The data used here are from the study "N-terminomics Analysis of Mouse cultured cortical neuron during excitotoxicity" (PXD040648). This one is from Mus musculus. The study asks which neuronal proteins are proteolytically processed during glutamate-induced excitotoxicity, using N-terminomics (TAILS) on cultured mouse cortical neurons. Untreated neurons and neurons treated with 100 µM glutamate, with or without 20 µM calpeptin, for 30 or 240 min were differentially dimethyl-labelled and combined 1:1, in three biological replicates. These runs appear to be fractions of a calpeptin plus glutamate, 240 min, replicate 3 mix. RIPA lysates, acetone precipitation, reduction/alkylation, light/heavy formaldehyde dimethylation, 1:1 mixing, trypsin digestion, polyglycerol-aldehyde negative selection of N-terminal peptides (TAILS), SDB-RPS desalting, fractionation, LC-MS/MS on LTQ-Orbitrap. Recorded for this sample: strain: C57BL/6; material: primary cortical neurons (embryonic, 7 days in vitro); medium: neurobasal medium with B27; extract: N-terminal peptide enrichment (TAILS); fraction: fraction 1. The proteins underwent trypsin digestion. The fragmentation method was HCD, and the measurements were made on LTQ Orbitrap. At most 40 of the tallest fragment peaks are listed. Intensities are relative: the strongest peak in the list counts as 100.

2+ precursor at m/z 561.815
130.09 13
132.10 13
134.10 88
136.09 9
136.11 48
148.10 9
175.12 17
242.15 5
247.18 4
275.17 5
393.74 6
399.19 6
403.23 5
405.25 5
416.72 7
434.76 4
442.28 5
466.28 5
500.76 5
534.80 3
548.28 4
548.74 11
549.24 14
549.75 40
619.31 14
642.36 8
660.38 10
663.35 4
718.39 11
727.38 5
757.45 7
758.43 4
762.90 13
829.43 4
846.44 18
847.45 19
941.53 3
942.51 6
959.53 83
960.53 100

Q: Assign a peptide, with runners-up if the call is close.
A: (+32.06)-MLQVASQASR [probable, 90%]

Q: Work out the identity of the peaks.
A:
960.53	y_9+ M+1
959.53	y_9+
136.11	a_1+
847.45	y_8+ M+1
846.44	y_8+
175.12	y_1+
619.31	y_6+
718.39	y_7+
405.25	b_3+
548.28	y_5+

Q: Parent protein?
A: WW domain-binding protein 2 (Wbp2, P97765), residues 126 to 135.